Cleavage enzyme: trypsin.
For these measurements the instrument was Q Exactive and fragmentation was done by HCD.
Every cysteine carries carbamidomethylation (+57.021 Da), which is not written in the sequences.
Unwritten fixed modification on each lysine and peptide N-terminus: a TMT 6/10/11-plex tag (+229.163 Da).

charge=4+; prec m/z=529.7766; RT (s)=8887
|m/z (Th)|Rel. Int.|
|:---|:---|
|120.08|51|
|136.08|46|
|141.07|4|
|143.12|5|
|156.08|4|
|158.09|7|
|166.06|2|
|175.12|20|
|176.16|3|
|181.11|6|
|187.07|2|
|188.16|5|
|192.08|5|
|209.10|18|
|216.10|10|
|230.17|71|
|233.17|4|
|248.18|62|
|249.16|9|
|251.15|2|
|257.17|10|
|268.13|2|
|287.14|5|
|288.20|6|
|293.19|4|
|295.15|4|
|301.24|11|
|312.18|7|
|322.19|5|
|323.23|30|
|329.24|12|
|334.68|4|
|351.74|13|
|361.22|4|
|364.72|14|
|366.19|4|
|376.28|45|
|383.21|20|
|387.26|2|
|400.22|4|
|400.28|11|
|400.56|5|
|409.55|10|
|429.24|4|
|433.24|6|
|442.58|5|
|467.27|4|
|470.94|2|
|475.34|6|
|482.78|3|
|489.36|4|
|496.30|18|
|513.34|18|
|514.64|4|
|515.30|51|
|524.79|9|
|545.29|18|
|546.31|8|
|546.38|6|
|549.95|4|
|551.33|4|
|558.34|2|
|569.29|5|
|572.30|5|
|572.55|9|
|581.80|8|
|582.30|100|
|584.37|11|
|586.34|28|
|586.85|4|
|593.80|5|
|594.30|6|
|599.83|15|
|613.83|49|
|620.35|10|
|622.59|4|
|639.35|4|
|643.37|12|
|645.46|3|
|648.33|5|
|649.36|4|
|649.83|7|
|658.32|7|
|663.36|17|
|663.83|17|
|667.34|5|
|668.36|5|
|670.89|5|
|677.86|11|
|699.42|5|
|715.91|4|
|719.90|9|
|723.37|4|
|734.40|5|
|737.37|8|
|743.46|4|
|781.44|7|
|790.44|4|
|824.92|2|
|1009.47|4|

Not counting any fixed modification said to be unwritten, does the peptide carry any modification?
No.

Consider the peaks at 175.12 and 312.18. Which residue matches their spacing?
The two peaks differ by 137.06; this matches histidine (H), residue mass 137.06.

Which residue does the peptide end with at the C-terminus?
R, that is, arginine.

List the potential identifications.
KWCDDYFFIAHR
ID confidence: high, 99%
Alternative assignments: -

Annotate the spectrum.
m/z 120.08: F immonium
m/z 136.08: Y immonium
m/z 158.09: y_1-NH3
m/z 175.12: y_1
m/z 230.17: cleaved tag
m/z 295.15: y_2-NH3
m/z 312.18: y_2
m/z 322.19: y_5++
m/z 366.19: y_3-NH3
m/z 383.21: y_3
m/z 387.26: b_2++
m/z 467.27: b_3++
m/z 496.30: y_4
m/z 524.79: b_4++
m/z 582.30: b_5++
m/z 643.37: y_5
m/z 663.83: b_6++
m/z 737.37: b_7++
m/z 790.44: y_6

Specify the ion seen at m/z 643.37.
m/z: 643.37 | Ion: y_5 | Description: the last 5 residues (FIAHR), charge 1+

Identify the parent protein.
Oxygen-dependent coproporphyrinogen-III oxidase, mitochondrial (CPOX, P36551), residues 317 to 328.

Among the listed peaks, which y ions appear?
y1, y2, y3, y4, y5 and y6.

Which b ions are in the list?
b2, b3, b4, b5, b6 and b7.